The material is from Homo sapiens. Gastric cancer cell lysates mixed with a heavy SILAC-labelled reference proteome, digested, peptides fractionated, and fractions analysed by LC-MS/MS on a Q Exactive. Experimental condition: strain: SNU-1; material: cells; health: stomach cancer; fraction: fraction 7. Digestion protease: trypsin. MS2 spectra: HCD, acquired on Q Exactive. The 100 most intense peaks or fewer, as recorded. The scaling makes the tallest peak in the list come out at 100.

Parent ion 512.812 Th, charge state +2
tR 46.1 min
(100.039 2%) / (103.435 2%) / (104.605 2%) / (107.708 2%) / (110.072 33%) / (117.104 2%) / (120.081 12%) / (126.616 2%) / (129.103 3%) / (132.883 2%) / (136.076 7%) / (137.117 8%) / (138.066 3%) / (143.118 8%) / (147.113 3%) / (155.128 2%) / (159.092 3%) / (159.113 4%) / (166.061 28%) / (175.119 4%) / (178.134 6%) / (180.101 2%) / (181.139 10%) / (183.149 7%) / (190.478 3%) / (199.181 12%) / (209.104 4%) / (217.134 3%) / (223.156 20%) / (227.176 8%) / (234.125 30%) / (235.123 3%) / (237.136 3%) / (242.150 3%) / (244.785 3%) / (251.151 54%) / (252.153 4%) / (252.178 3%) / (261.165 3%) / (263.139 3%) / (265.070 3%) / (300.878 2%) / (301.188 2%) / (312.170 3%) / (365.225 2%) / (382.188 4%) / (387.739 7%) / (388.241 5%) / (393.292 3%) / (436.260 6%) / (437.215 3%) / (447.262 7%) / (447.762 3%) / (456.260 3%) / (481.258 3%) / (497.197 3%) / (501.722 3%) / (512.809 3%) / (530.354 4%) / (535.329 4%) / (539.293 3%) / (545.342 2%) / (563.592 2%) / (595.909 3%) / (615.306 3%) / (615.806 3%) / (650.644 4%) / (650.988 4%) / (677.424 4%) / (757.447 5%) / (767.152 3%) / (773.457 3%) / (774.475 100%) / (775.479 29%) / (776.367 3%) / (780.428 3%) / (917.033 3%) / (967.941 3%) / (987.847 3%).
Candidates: {"LHPFHVIR(+6.02)": "99%"}
Modifications: a heavy SILAC label on R8
Chemical formula: C43[13C]6H75N15O9
Monoisotopic mass: 1023.6073 Da
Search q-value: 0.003
Residues whose order the peaks leave open: L1-H2, V6-I7
What each peak is: 110.072: imm. H, 120.081: imm. F, 181.139: y1, 223.156: a2, 237.136: int HV, 251.151: b2, 252.153: b2 M+1, 382.188: int HPF, 387.739: y6 2+, 388.241: y6 2+ M+1, 393.292: y3, 481.258: int PFHV, 512.809: prec 2+, 530.354: y4, 677.424: y5, 757.447: y6-NH3, 774.475: y6, 775.479: y6 M+1